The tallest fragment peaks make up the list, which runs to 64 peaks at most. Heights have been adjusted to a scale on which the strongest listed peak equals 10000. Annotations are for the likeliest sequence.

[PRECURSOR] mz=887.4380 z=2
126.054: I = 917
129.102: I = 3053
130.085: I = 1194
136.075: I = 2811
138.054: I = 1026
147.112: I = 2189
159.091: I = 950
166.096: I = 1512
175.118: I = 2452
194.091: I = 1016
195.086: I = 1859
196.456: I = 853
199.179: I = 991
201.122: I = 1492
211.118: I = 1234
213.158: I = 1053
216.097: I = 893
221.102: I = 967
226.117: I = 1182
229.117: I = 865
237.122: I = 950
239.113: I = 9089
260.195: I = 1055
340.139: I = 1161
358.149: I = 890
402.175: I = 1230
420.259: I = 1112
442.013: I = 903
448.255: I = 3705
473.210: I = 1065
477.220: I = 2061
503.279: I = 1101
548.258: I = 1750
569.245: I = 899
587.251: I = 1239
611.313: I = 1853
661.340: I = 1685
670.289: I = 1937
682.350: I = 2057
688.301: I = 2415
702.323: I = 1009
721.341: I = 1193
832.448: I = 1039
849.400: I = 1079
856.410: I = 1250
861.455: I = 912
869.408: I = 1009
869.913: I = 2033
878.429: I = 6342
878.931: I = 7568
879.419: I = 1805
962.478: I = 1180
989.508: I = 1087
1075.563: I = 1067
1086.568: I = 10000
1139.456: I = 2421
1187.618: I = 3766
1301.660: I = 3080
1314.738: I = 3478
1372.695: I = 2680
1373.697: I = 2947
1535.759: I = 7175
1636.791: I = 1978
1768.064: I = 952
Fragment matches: 175.12 is y(1); 477.22 is y(4); 548.26 is y(5); 661.34 is y(6); 861.46 is y(8); 989.51 is y(9); 1086.57 is y(10); 1187.62 is y(11); 1301.66 is y(12); 1372.70 is y(13); 1535.76 is y(14); 1636.79 is y(15); 239.11 is b(2); 402.18 is b(3); 473.21 is b(4); 587.25 is b(5); 688.30 is b(6); 221.10 is b(2)-H2O; 569.25 is b(5)-H2O; 670.29 is b(6)-H2O; 211.12 is a(2); 878.43 is p-H2O²⁺; 878.93 is p-NH3²⁺; 201.12 is internal SL; 216.10 is internal NT; 226.12 is internal PQ; 136.08 is immonium Y; 1373.70 is y(13)+i
Best hit: HTYANTPQSLLAGMNR
ID confidence: 99%
PTMs: none
Precursor mass error: -0.8 ppm
Intensity explained: 61%
Bond coverage: 12 of 15
Neutral mass: 1772.861 Da
Stretches of unproven order: S9-L10, G13-N15

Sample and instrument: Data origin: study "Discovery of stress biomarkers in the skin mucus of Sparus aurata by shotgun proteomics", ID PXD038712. Sample organism: Sparus aurata. Digestion protease: trypsin. MS used: Q Exactive.